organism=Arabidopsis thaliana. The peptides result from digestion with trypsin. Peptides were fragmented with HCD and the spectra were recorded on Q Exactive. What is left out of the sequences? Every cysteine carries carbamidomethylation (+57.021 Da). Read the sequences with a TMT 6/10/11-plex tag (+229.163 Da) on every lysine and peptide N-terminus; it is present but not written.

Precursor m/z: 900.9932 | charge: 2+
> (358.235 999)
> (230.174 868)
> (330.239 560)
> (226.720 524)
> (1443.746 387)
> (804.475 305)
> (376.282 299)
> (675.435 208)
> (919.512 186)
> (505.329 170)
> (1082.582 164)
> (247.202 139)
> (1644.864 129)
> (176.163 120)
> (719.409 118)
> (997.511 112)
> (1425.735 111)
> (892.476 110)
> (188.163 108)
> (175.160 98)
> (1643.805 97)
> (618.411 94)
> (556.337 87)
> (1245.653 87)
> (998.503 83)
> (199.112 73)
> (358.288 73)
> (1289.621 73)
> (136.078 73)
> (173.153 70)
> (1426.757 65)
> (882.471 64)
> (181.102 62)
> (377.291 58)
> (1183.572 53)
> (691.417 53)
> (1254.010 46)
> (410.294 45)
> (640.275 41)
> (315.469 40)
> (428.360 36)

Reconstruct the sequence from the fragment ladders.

Neutral mass 1799.972 Da (precursor m/z 900.9932, 2+).

The y-ion series, read from the C-terminus, with a start of 19.018 (water plus a proton):
y1 376.282: +357.264 = K(+229.16)
y2 505.329: +129.047 = E
y3 618.411: +113.082 = L/I
y4 675.435: +57.024 = G
y5 804.475: +129.040 = E
y6 919.512: +115.037 = D
y7 1082.582: +163.070 = Y
y8 1245.653: +163.071 = Y
y10 1443.746: +198.093 = a mass that would fit P + T
From the last y ion up to MH+: 357.23 = Q with the terminal +229.16

b series read N-terminus first; origin at a proton (1.007):
b1 358.235: +357.228 = Q with the terminal +229.16
b3 556.337: +198.102 = a mass that would fit P + T
b4 719.409: +163.072 = Y
b5 882.471: +163.062 = Y
b6 997.511: +115.040 = D
b? 1183.572: +186.061 = a mass that would fit W, or A + D, or E + G
What remains between the final b ion and the whole peptide (MH+, less water)? 599.40 = unidentified residues

Sequence with mass gaps: Q(198.102 Da)YYDEGLEK. I and L are not distinguished.

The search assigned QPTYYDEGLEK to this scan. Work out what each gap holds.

198.102 = PT (calculated 198.100)
The peptide's calculated mass is 1799.935 Da.

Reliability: 99%
Interpreted peaks: 358.24 (b1) | 230.17 (tag ion) | 330.24 (a1) | 1443.75 (y10) | 804.48 (y5) | 376.28 (y1) | 675.44 (y4) | 919.51 (y6) | 505.33 (y2) | 1082.58 (y7) | 719.41 (b4) | 997.51 (b6) | 1425.74 (y10-H2O) | 892.48 (p-NH3²⁺) | 618.41 (y3) | 556.34 (b3) | 1245.65 (y8) | 998.50 (b6 iso1) | 199.11 (internal PT) | 136.08 (imm. Y) | 1426.76 (y10-H2O iso1) | 882.47 (b5) | 181.10 (internal PT-H2O) | 377.29 (y1 iso1) | 1183.57 (b8) | 691.42 (a4) | 640.28 (internal PTYYD)